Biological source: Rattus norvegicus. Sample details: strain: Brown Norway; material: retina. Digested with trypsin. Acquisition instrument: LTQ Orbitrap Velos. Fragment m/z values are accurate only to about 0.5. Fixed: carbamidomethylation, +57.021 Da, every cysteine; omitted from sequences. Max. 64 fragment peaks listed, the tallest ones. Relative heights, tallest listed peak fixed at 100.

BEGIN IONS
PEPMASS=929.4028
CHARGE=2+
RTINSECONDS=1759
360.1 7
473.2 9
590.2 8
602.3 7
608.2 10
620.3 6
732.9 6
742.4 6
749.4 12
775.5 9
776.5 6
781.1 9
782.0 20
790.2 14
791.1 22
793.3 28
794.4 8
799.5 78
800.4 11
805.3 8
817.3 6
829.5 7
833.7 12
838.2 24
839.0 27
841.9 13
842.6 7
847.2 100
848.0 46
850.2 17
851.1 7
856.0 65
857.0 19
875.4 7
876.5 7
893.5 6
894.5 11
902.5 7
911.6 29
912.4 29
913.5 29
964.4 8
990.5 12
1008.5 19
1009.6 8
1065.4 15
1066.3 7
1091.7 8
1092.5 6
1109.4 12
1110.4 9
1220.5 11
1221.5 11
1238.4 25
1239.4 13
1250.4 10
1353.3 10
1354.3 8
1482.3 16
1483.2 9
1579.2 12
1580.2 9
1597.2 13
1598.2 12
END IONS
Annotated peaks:
620.3: y(5)
850.2: y(7)
964.4: y(8)
1065.4: y(9)
1250.4: y(11)
608.2: b(5)
793.3: b(7)
894.5: b(8)
1008.5: b(9)
1109.4: b(10)
1238.4: b(11)
1482.3: b(13)
602.3: y(5)-18
590.2: b(5)-18
876.5: b(8)-18
990.5: b(9)-18
1092.5: b(10)-17
1220.5: b(11)-18
1221.5: b(11)-17
799.5: b(14)(2+) or y(14)-18(2+)
856.0: b(15)(2+) or y(15)-18(2+)
794.4: b(7) 13C
851.1: y(7) 13C
1009.6: b(9) 13C
1066.3: y(9) 13C
1110.4: b(10) 13C
1239.4: b(11) 13C
1483.2: b(13) 13C
Proposed peptides: {"EIHDLGQTNTEDEDIE": 0.99}
Mods: none
Theoretical neutral mass: 1856.7912 Da
Mass error: -0.1 ppm
Explained intensity: 43%
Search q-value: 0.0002
Taxon: Rattus norvegicus
Neutral mass: 1856.791 Da